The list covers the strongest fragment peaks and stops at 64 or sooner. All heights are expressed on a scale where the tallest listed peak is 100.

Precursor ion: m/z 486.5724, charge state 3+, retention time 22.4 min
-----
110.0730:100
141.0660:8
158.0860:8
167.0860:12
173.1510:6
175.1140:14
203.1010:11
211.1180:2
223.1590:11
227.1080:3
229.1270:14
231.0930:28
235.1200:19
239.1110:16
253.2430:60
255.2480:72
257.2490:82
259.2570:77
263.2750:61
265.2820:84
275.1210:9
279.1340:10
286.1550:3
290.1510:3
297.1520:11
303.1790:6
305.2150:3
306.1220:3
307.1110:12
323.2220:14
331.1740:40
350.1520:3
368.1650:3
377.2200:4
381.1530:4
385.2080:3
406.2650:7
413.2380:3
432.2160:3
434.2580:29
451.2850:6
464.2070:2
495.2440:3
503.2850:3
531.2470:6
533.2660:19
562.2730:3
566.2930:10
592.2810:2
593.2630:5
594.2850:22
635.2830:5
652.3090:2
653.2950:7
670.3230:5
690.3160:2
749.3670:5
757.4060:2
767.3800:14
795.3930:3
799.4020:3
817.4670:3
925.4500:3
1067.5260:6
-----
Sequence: [TMTpro]-EC[Carbamidomethyl]PPHTEQR 99%
PTMs: a TMTpro tag on the N-terminus and carbamidomethylation on C2
Monoisotopic mass: 1456.7054 Da
Backbone bonds with an ion: 7 of 8
Protein match: COP9 signalosome complex subunit 7b isoform X1 (Cops7b, A0A9J7F7T2)
Peak labels: imm H = 110.0730, y(2)-NH3 = 286.1550, y(2) = 303.1790, cleaved tag = 305.2150, a(1) = 406.2650, y(3) = 432.2160, b(1) = 434.2580, y(4) = 533.2660, a(2) = 566.2930, PHTEQ internal = 593.2630, b(2) = 594.2850, y(5)-H2O = 652.3090, y(5)-NH3 = 653.2950, y(5) = 670.3230, PPHTEQ internal = 690.3160, y(6)-H2O = 749.3670, y(6) = 767.3800, b(5) = 925.4500

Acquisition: The sample originates from Cricetulus griseus. Recorded for this sample: run type: fraction series; strain: CHO-K1 GS; material: cells; extract: tryptic peptides, high pH reversed-phase fraction; fraction: fraction 1. enzyme=trypsin. Tandem mass spectra were obtained on timsTOF Pro.